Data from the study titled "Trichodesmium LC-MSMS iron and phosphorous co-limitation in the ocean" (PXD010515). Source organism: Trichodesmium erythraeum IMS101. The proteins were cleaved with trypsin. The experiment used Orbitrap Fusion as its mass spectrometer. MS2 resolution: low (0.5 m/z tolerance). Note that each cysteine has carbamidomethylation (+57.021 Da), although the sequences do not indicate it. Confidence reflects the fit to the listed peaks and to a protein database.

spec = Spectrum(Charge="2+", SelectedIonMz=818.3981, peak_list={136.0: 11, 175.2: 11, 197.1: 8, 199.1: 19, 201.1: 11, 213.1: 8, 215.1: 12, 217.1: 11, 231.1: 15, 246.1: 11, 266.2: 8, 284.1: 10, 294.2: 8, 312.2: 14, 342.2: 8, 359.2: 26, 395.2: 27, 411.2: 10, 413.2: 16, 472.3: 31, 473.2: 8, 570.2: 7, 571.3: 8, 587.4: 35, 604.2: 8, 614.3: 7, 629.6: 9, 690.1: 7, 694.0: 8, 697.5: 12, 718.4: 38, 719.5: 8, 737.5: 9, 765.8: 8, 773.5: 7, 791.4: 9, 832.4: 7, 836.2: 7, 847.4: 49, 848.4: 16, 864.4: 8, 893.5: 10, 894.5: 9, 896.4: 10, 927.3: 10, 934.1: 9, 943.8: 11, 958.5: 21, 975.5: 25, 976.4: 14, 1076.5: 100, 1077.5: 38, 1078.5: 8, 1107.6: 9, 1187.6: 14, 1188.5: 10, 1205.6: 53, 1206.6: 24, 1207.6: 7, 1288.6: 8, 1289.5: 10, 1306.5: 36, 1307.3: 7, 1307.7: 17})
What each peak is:
y1	175.2
y2	246.1
y3	359.2
y4	472.3
y5	587.4
y6	718.4
y7	847.4
y8	975.5
y9	1076.5
y10	1205.6
y11	1306.5
b2	217.1
y3-NH3	342.2
y5-NH3	570.2
y8-NH3	958.5
y10-H2O	1187.6
y11-H2O	1288.6
y11-NH3	1289.5
b2-H2O	199.1
b3-H2O	312.2
b4-H2O	413.2
y4 M+1	473.2
y6 M+1	719.5
y7 M+1	848.4
y8 M+1	976.4
y9 M+1	1077.5
y10 M+1	1206.6
Sequence: ESLTETQEMDILAR
How sure: 99%
Also possible: none found
Monoisotopic mass: 1634.7822 Da
Bonds covered: 12 of 13
Protein's organism: Trichodesmium erythraeum
Observed mass: 1634.782 Da